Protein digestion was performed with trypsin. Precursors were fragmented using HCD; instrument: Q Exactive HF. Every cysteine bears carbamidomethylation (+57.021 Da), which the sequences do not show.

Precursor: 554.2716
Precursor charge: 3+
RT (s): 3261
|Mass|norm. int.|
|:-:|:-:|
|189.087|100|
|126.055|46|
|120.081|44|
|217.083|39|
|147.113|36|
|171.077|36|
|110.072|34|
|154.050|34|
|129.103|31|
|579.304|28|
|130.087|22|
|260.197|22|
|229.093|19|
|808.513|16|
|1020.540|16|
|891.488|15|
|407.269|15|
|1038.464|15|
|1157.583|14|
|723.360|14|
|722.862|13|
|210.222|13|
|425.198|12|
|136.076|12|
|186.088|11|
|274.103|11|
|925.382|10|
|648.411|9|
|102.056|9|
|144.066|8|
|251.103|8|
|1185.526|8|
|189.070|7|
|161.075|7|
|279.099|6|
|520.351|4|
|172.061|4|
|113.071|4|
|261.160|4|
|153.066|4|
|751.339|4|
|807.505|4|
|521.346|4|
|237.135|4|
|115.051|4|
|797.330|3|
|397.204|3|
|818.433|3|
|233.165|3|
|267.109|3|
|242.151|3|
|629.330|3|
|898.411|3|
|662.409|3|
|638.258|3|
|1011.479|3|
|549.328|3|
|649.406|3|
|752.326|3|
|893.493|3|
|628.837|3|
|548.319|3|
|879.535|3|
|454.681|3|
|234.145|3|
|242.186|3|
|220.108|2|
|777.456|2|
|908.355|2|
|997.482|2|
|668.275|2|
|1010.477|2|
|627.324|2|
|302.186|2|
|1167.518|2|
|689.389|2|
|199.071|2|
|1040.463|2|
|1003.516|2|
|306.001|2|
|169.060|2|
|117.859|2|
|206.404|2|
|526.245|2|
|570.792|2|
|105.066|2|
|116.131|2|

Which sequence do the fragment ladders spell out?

The precursor ion (m/z 554.2716, charge 3+) has a neutral mass of 1659.793 Da.

y ladder, read from the C-terminal end, beginning with water plus a proton (19.018):
y1 147.113: +128.095 = K
y2 260.197: +113.084 = L/I
y3 407.269: +147.072 = F
y4 520.351: +113.082 = L/I
y 648.411: +128.060 = a gap that could be Q, or A + G
y 777.456: +129.045 = E
y 891.488: +114.032 = N
y 1020.540: +129.052 = E
y 1157.583: +137.043 = H
Remainder from the last y ion to MH+: 503.22 = an unassigned stretch

Here is the b series, read from the N-terminus and starting from a proton (1.007):
b2 217.083: +216.076 = a gap that could be D + T, or E + S
b3 274.103: +57.020 = G

Joining the ladders at b 274.103 and y 1157.583: 230.12 = a gap that could be M + V

So far the sequence reads [216.076 Da]G[230.12 Da]HENE[128.060 Da]LFLK, with masses in place of the unread parts. L = Leu or Ile.

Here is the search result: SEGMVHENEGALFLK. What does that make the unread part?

The gap of 216.076 is SE, calculated 216.075.
The gap of 230.12 is MV, calculated 230.109.
The gap of 128.060 is GA, calculated 128.059.
The whole peptide comes to 1659.793 Da, against 1659.793 measured.

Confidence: 99%
Ion assignments: a2 at 189.087 | immonium F at 120.081 | b2 at 217.083 | y1 at 147.113 | immonium H at 110.072 | y1-H2O at 129.103 | y10++ at 579.304 | y1-NH3 at 130.087 | y2 at 260.197 | y9 at 1020.540 | y8 at 891.488 | y3 at 407.269 | y10 at 1157.583 | y13++ isotope at 723.360 | y13++ at 722.862 | internal GMVH at 425.198 | b3 at 274.103 | y6 at 648.411 | immonium E at 102.056 | internal GM at 189.070 | internal GM-CO at 161.075 | y4 at 520.351 | internal LF at 261.160 | internal VH at 237.135 | internal LF-CO at 233.165 | internal HE at 267.109 | internal GAL at 242.151 | y11++ at 628.837 | y2-H2O at 242.186 | y7 at 777.456 | b2-H2O at 199.071 | y9-NH3 at 1003.516 | y10-NH3++ at 570.792